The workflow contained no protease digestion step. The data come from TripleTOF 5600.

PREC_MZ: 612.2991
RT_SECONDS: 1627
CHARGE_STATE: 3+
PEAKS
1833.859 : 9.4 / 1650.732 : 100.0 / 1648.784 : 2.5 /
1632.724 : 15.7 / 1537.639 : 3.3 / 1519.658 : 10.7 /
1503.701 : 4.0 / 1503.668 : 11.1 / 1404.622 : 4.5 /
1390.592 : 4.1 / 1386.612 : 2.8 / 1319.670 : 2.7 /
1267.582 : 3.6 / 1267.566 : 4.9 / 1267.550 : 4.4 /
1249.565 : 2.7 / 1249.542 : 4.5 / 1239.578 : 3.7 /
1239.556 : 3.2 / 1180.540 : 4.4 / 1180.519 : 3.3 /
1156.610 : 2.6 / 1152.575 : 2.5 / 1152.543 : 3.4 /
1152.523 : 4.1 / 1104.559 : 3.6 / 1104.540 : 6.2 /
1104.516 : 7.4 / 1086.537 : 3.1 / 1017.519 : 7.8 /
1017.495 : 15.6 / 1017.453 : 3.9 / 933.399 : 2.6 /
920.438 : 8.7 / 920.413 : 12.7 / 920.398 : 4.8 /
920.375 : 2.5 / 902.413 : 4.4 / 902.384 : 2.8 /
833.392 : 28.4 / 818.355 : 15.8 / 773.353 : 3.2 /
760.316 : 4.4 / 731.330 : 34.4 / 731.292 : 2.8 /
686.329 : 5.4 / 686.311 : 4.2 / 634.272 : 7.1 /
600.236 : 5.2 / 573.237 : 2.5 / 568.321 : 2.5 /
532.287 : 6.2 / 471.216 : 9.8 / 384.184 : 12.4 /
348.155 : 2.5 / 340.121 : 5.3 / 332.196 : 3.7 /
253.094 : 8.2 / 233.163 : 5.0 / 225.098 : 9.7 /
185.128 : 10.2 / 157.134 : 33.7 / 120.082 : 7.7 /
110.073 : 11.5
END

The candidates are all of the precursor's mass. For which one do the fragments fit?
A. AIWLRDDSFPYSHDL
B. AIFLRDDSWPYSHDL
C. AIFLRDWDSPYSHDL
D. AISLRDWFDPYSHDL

C. Matched b and y ions stand at 7 for A, 10 for B, 13 for C and 7 for D.

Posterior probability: 0.99
Peak assignments:
y13: 1650.732
y6: 731.330
a2: 157.134
y7: 818.355
y13-H2O: 1632.724
y3: 384.184
imm. H: 110.073
b2: 185.128
y4: 471.216
internal SH: 225.098
b8: 1017.519
imm. F: 120.082
y5: 634.272
internal FLRD: 532.287
b9: 1104.540
internal SHD: 340.121
internal PYSHD: 600.236
y11: 1390.592
y12: 1503.701
b3: 332.196
b9-H2O: 1086.537
y8: 933.399
internal SPY: 348.155
internal RDWD: 573.237